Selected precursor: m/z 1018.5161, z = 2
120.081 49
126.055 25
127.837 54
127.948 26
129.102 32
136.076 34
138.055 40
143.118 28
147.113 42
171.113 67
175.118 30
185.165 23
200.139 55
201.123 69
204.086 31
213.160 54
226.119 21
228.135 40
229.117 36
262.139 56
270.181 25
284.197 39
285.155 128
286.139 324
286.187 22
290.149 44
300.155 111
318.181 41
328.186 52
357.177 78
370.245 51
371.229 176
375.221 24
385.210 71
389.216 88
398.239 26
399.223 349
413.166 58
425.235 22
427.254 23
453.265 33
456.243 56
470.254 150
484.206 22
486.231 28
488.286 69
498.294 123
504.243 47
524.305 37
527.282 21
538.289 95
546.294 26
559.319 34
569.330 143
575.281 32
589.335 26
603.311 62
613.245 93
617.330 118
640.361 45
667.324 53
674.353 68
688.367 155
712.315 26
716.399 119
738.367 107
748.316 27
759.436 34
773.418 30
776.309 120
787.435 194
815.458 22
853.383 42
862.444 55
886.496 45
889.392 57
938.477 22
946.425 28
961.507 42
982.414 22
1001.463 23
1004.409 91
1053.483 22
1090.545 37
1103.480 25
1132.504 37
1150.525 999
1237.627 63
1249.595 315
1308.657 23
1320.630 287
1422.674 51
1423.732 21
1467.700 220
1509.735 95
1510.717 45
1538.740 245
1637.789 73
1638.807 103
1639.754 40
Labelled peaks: y1+ 147.113, y2+ 262.139, y3+ 375.221, y4+ 538.289, y5+ 667.324, y6+ 738.367, y9+ 1053.483, y10+ 1150.525, y11+ 1249.595, y12+ 1320.630, y13+ 1467.700, y14+ 1538.740, b2+ 171.113, b3+ 286.139, b4+ 399.223, b5+ 498.294, b6+ 569.330, b7+ 716.399, b8+ 787.435, b9+ 886.496, y1-H2O+ 129.102, a2+ 143.118, a4+ 371.229, a8+ 759.436, int. IV-CO 185.165, int. DI-CO 201.123, int. IV 213.160, int. DI 229.117, int. IVA 284.197, int. AFA 290.149, int. ADI 300.155, int. VAF 318.181, int. DIV 328.186, int. VAFA 389.216, int. PAED 413.166, int. PAEDA 484.206, int. PAEDAE 613.245, Imm-F 120.081, Imm-Y 136.076
Sequence: VADIVAFAVPAEDAEYIDK (0.99)
Modifications: none
Molecular formula: C93H142N20O31
Mass error: +1.3 ppm
Backbone bonds with an ion: 15 of 18
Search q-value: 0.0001
Taxon: Marchantia polymorpha
Observed mass: 2035.018 Da
Order not fixed by the main ion series: V1-A2, A11-D13

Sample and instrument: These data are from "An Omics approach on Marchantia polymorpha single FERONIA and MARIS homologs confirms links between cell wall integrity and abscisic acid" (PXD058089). The sample analysed here came from Marchantia polymorpha. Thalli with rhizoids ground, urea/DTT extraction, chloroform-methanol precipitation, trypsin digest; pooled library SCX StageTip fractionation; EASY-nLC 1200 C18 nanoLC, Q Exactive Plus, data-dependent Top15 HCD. Proteolytic enzyme: trypsin. How were the spectra acquired? On Q Exactive Plus, using HCD.